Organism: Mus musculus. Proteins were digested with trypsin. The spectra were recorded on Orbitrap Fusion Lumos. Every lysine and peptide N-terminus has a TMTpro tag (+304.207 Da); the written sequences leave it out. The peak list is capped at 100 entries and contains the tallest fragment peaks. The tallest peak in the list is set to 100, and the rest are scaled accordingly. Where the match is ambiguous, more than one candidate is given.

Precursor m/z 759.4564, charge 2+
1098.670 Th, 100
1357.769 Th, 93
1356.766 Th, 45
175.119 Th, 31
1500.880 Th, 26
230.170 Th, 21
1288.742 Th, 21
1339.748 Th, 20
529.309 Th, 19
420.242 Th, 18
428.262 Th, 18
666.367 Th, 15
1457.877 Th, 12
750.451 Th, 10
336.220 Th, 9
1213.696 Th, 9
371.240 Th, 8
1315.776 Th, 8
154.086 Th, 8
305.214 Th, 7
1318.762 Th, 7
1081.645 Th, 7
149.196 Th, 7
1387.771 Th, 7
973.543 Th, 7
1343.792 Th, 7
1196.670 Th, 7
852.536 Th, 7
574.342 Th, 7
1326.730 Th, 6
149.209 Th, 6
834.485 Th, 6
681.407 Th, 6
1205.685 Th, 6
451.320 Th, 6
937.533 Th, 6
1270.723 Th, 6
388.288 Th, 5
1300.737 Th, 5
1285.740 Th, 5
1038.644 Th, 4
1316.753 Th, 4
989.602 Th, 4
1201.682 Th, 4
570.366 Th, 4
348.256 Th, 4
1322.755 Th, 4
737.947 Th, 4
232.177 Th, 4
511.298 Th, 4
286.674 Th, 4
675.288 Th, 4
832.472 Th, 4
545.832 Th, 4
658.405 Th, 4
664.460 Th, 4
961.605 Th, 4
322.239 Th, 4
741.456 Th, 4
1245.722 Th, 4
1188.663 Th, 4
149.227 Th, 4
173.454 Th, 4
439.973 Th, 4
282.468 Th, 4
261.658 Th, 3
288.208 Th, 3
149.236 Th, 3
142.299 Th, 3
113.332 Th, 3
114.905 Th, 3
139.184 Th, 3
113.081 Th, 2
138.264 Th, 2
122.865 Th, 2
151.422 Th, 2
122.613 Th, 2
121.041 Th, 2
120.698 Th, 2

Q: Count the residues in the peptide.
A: Peptide length = 8 residues.

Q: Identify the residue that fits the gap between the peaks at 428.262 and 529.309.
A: Delta = 101.047; match: threonine (T) (residue mass 101.048).

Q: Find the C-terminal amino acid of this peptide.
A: Arginine, symbol R.

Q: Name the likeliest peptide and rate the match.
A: DKHTGPVR
Reliability: 98%

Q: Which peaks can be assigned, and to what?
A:
* 175.119 = y1
* 305.214 = whole tag
* 371.240 = y3
* 420.242 = b1
* 428.262 = y4
* 511.298 = y5-H2O
* 529.309 = y5
* 545.832 = b4^2
* 574.342 = b5^2
* 666.367 = y6
* 750.451 = precursor-H2O^2
* 852.536 = b2
* 961.605 = a3
* 989.602 = b3
* 1081.645 = y7-NH3
* 1098.670 = y7
* 1343.792 = b7

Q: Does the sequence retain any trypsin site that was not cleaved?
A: n = 1; after K2.